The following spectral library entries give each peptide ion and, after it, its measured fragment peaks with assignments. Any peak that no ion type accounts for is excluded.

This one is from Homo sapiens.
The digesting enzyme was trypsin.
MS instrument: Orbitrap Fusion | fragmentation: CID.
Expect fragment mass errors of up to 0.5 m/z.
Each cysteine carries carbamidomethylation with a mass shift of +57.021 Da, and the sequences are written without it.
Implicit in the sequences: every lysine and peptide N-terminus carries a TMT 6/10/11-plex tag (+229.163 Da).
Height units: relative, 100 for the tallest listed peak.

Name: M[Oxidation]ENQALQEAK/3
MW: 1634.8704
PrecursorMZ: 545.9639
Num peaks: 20
352.98 17 y4++
374.89 10 b4++
376.25 40 y1
409.33 8 y5++
410.56 52 b5++
447.31 56 y2
448.31 13 y2 iso1
466.98 69 b6++
530.65 17 b7++
576.30 33 y3
577.30 12 y3 iso1
595.74 100 b8++
630.61 14 y9++ or b9++
704.31 22 y4
705.36 8 y4 iso1
748.18 6 b4
749.21 2 b4 iso1
819.21 25 b5
932.22 21 b6
933.25 10 b6 iso1
How sure: secure, 99%